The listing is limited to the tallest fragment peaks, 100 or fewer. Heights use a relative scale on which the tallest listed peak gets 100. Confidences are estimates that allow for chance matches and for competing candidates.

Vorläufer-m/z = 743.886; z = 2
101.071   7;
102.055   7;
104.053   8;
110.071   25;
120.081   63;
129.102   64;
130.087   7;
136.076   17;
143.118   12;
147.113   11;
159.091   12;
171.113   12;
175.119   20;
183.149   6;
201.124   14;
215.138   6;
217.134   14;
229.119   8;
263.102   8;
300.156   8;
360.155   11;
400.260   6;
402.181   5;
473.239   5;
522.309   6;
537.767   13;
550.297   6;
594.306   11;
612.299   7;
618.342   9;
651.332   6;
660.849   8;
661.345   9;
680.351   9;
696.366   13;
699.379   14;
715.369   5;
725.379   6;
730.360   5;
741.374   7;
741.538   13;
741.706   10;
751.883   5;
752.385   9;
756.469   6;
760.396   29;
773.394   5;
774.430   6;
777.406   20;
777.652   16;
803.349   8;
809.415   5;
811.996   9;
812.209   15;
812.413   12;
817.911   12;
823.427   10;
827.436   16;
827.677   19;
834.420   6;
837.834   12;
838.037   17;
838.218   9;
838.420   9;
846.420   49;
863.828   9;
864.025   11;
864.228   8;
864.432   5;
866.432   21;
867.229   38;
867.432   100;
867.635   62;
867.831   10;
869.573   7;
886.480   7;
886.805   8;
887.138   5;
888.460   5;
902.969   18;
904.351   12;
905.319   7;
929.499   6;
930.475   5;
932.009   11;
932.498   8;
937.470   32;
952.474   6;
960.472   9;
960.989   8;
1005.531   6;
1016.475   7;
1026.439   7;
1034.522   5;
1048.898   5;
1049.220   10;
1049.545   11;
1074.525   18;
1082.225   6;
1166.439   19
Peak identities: 102.06 E immonium | 110.07 H immonium | 120.08 F immonium | 143.12 a2 | 159.09 W immonium | 171.11 b2 | 175.12 y1 | 300.16 b3 | 537.77 y8^2 | 550.30 b5 | 594.31 y9^2 | 680.35 y5 | 715.37 y11^2 | 866.43 y6 | 937.47 y7 | 1074.53 y8
Peptide call: GIELHAWFNPFR (prob. 99%)
Modifications: none; Molecular formula: C72H99N19O16; Explained intensity: 21%; Cleavages seen: 8 of 11; Taxon: Akkermansia muciniphila; Precursor neutral mass: 1485.757 Da; Order taken from the database: F8-F11

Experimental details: Organism of origin: Akkermansia muciniphila ATCC BAA-835. Enzymatic digestion was performed using trypsin. MS2 spectra: HCD, acquired on Orbitrap Exploris 480.